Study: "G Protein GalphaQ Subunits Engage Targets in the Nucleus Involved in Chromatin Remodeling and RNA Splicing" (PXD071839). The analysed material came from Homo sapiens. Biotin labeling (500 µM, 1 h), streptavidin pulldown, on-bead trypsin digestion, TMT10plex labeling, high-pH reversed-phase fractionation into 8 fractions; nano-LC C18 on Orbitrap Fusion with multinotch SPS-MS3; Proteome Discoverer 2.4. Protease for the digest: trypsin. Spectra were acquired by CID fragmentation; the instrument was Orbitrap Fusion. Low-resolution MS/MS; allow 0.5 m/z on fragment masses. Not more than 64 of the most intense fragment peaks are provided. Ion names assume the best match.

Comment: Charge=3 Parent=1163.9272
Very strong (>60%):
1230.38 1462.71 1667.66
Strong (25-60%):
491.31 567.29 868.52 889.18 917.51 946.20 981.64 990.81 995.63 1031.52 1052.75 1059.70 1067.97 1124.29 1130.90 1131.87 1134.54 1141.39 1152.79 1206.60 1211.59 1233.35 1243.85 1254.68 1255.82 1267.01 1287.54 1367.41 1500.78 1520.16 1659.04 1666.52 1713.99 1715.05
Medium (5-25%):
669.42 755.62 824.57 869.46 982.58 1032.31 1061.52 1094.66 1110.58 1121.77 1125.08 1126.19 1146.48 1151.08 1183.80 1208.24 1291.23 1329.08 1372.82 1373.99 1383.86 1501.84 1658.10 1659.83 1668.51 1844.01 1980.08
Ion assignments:
669.42: y5
917.51: y7 +TF
1031.52: y8 +N
1130.90: y9 +V
1243.85: y10 +L
1372.82: y11 +E
1500.78: y12 +Q
1713.99: y15 +GGV
1980.08: y17 +HE
990.81: y17(2+)
1462.71: y26(2+)
567.29: b2 +(tmtpro)-FD
755.62: b4 +GM
868.52: b5 +L
981.64: b6 +L
491.31: b6(2+)
1052.75: b7 +A
1183.80: b8 +M
1254.68: b9 +A
824.57: b12(2+) +QQH
889.18: b13(2+) +E
946.20: b15(2+) +GG
995.63: b16(2+) +V
1059.70: b17(2+) +Q
1124.29: b18(2+) +E
1230.38: b20(2+) +LV
1287.54: b21(2+) +N
982.58: b6 isotope
1255.82: b9 isotope
1373.99: y11 isotope
1501.84: y12 isotope
1715.05: y15 isotope
Peptide: (tmtpro)-FDGMLLAMAQQHEGGVQELVNTFFSFLR - very strong, 99%
Calculated monoisotopic mass: 3488.7546 Da
Mass error: +1.5 ppm
Bonds covered: 18 of 27
Protein match: Nuclear migration protein nudC (NUDC, Q9Y266)
Location: 10-37
Taxon: Homo sapiens